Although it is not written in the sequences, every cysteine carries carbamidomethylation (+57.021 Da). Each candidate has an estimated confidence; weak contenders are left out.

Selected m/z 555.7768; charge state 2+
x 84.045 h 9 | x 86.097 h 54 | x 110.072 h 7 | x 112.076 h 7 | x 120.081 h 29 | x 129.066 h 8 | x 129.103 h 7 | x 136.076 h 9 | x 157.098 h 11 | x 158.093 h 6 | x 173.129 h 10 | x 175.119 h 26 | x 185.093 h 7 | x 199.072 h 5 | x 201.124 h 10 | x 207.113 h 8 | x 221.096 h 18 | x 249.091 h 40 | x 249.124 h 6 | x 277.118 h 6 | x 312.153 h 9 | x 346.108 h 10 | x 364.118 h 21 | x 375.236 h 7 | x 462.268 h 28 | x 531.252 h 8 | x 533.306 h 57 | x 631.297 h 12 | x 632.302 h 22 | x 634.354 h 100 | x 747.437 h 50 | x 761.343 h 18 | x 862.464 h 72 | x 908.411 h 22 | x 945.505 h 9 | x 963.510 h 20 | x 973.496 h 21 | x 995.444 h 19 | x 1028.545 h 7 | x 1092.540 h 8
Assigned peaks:
m/z 175.119: y1
m/z 375.236: y3
m/z 462.268: y4
m/z 533.306: y5
m/z 634.354: y6
m/z 747.437: y7
m/z 862.464: y8
m/z 963.510: y9
m/z 249.091: b2
m/z 364.118: b3
m/z 158.093: y1-NH3
m/z 945.505: y9-H2O
m/z 185.093: b2-CH4SO
m/z 346.108: b3-H2O
m/z 221.096: a2
m/z 173.129: int. SL-CO
m/z 201.124: int. SL
m/z 86.097: imm L/I
Best hit: M[+15.9949]TDLTASSLR
Assignment confidence: 0.99
Competing matches: none in contention
Chemical formula: C44H79N13O18S; Calculated mass: 1109.5387 Da; Error: +0.3 ppm; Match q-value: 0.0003; Measured neutral mass: 1109.539 Da; Residues whose order the peaks leave open: S8-L9

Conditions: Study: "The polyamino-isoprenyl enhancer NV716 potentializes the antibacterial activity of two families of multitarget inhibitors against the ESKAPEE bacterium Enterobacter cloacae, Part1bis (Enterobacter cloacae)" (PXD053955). The sample was taken from Enterobacter cloacae. Recorded for this sample: strain: ATCC 23355; material: cell lysate; extract: streptavidin enrichment of click-labelled proteins. The enzyme used for digestion was trypsin. Instrument | Q Exactive Plus. Where isotope peaks gave a fragment's charge, it was converted to its singly charged m/z.